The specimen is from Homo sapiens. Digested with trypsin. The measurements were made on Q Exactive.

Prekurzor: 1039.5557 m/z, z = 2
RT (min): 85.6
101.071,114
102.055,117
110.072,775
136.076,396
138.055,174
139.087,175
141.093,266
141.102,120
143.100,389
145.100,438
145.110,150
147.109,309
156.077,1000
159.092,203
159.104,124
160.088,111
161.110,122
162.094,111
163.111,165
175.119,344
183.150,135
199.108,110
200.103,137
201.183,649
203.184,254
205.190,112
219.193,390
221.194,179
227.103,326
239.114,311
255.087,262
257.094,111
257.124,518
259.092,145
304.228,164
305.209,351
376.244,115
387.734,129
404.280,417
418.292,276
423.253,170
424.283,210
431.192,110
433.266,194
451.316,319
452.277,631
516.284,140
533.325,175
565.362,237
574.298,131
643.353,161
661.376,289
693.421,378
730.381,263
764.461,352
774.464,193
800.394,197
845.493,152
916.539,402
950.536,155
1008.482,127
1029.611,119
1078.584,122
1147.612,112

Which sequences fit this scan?
[iTRAQ8plex]-FIQAWQSLPEFGITH - confident

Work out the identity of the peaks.
imm. Q 101.071 | imm. E 102.055 | imm. H 110.072 | y1 156.077 | imm. W 159.092 | y2-18 239.114 | y2 257.124 | whole tag 305.209 | a1 424.283 | int. PEFG 431.192 | b1 452.277 | b2 565.362 | y5 574.298 | b3 693.421 | b4 764.461 | y7 800.394 | b5 950.536 | b6 1078.584 | b7-18 1147.612

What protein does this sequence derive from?
Fermitin family homolog 2 (FERMT2, Q96AC1), residues 558 to 572.

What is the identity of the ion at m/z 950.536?
m/z 950.536, ion b5, the first 5 residues (FIQAW), charge 1+.

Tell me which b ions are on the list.
b1, b2, b3, b4, b5 and b6.